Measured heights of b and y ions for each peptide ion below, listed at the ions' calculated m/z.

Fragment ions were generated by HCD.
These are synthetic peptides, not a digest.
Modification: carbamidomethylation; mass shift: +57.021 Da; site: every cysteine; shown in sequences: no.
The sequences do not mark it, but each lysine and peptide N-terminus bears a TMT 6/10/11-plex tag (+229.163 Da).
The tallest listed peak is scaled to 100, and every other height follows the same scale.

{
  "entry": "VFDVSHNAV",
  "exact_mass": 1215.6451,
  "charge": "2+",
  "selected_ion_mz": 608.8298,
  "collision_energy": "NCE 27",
  "data": {"303.166": [4, "y3"], "329.239": [2, "b1"], "440.225": [7, "y4"], "457.750": [28, "b6^2+"], "514.772": [92, "b7^2+"], "527.257": [4, "y5"], "550.290": [100, "b8^2+"], "591.334": [18, "b3"], "626.326": [5, "y6"], "690.402": [6, "b4"], "777.434": [17, "b5"], "914.493": [7, "b6"]}
}

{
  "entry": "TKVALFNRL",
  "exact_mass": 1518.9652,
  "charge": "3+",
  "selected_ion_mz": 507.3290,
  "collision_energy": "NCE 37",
  "data": {"132.102": [6, "y1"], "288.203": [4, "y2"], "331.218": [8, "b1"], "344.742": [22, "b2^2+"], "394.276": [25, "b3^2+"], "402.246": [3, "y3"], "429.794": [75, "b4^2+"], "486.336": [100, "b5^2+"], "549.314": [14, "y4"], "559.871": [40, "b6^2+"], "595.385": [15, "y8^2+"], "616.892": [37, "b7^2+"], "662.398": [10, "y5"], "733.436": [13, "y6"], "832.504": [8, "y7"], "858.581": [1, "b4"]}
}

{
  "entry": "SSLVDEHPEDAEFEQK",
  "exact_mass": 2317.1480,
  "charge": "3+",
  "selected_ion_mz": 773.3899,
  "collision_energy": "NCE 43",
  "data": {"317.202": [15, "b1"], "376.276": [23, "y1"], "404.234": [28, "b2"], "499.261": [5, "b7^2+"], "504.334": [17, "y2"], "517.318": [43, "b3"], "616.387": [22, "b4"], "633.377": [13, "y3"], "669.822": [7, "b10^2+"], "731.414": [100, "b5"], "780.445": [13, "y4"], "860.456": [40, "b6"], "909.488": [3, "y5"], "980.525": [4, "y6"], "997.515": [4, "b7"], "1095.552": [4, "y7"], "1224.595": [3, "y8"], "1321.647": [3, "y9"]}
}

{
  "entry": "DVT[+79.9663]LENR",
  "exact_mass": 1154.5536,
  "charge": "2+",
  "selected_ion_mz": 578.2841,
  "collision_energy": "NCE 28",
  "data": {"175.119": [24, "y1"], "289.162": [100, "y2"], "345.197": [23, "b1"], "418.204": [13, "y3"], "444.266": [11, "b2"], "531.289": [58, "y4"], "625.280": [4, "b3"], "811.371": [3, "y6"], "867.406": [18, "b5"], "981.449": [4, "b6"]}
}